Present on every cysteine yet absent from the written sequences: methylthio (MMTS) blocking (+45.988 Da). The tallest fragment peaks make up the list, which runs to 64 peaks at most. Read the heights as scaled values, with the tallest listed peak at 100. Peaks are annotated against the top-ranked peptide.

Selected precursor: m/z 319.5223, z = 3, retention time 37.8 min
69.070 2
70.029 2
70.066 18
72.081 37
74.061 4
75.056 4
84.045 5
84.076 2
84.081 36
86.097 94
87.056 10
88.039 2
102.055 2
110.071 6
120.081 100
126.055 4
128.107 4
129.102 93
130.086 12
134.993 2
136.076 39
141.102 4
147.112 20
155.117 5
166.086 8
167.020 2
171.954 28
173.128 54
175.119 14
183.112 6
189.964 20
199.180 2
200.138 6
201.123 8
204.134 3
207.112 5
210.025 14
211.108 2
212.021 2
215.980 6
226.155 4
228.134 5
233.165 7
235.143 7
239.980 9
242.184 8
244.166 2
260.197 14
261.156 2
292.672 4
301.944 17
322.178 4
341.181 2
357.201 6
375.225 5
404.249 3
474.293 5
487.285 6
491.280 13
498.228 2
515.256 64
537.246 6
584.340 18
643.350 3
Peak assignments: imm P = 70.07 | imm E-H2O = 84.05 | imm K-NH3 = 84.08 | imm L/I = 86.10 | imm N = 87.06 | imm E = 102.06 | a2+ = 173.13 | y1+ = 175.12 | b2-H2O+ = 183.11 | b2+ = 201.12 | y5++ = 322.18 | y4-NH3+ = 498.23 | y4+ = 515.26 | y5+ = 643.35
Assignment: SLLKPNER
Reliability: strong
Modifications: none
Theoretical neutral mass: 955.5451 Da
Precursor mass error: -0.0 ppm
Bonds covered: 4 of 7
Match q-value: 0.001
Protein's organism: Saccharomyces cerevisiae
Order not shown by the fragments: S1-L2, P5-E7

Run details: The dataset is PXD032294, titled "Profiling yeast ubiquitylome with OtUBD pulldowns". The biological material was derived from Saccharomyces cerevisiae. Sample conditions: material: whole cell lysate, affinity pulldown eluate; medium: YPD; time: mid-exponential phase. The proteins had been digested by trypsin. The instrument in this experiment was Q Exactive.